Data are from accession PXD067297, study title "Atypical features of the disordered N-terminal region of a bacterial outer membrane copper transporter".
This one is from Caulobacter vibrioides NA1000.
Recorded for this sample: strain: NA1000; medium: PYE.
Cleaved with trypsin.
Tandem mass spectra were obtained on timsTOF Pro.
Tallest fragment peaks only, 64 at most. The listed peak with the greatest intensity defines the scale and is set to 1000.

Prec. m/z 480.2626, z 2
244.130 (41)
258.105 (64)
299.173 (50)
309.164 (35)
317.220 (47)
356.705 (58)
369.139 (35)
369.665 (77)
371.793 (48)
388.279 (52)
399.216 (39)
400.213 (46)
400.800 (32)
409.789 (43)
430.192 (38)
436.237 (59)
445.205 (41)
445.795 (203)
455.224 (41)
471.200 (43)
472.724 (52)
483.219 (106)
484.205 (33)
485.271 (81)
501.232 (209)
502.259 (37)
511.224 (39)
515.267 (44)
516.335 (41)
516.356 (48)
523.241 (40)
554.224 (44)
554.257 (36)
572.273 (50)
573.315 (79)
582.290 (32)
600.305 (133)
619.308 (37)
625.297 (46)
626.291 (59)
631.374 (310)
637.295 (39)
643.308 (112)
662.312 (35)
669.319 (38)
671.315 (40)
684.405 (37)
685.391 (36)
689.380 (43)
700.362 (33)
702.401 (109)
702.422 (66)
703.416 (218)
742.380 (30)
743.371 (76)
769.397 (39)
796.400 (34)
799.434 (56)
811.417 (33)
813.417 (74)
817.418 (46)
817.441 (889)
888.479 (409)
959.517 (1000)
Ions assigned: 959.517 prec, 817.441 y8, 888.479 y9, 631.374 y6, 643.308 b7, 813.417 b9, 702.422 y7, 258.105 b3, 626.291 b7-NH3, 436.237 y9-NH3++, 799.434 y8-H2O, 572.273 b6, 516.356 y5, 317.220 y3, 400.213 y8-H2O++, 625.297 b7-H2O, 430.192 internal DADK, 684.405 y7-H2O, 554.257 b6-H2O, 685.391 y7-NH3, 796.400 b9-NH3, 742.380 b8
ID: AADADKAVAK 0.99
Modified residues: none | Formula: C40H70N12O15 | Mass error: +2.4 ppm | Share of listed intensity explained: 58% | Backbone bonds with an ion: 9 of 9 | Protein match: Aminoacyl-histidine dipeptidase (CCNA_03127, A0A0H3CE08) | Neutral mass: 958.511 Da